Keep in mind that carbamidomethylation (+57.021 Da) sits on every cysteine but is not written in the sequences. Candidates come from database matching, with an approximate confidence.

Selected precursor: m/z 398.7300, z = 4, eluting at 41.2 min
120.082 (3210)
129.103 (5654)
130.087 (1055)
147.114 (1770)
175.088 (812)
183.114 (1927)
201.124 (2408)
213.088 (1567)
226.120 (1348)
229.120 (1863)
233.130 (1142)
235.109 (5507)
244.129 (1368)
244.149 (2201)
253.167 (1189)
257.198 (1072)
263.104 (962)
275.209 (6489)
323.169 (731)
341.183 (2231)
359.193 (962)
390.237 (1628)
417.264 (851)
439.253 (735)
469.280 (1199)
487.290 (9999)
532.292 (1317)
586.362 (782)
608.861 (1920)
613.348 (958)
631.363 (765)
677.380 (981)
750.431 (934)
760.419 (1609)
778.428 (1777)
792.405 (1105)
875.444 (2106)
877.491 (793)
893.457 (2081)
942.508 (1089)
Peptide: LDFLRPYTVPN[Deamidated]KK
Certainty: very high, 99%
Mods: deamidation on N11
Formula: C75H118N18O20
Mass error: +8.7 ppm
Share of listed intensity explained: 70%
Protein: Proteasome subunit beta type-7 (PSMB7, Q99436)
Position in protein: 226-238
Observed mass: 1590.891 Da
Fragment assignments:
147.114  y1
275.209  y2
390.237  y3
487.290  y4
244.149  y4^2
586.362  y5
608.861  y10^2
229.120  b2
129.103  y1-H2O
130.087  y1-NH3
257.198  y2-H2O
469.280  y4-H2O
201.124  a2
213.088  int. PN[Deamidated]
235.109  int. DF-CO
244.129  int. N[Deamidated]K
263.104  int. DF
341.183  int. PN[Deamidated]K
417.264  int. FLR
532.292  int. DFLR
120.082  immonium F

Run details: The sample analysed here came from Homo sapiens. The protease here was trypsin. Fragmentation | HCD.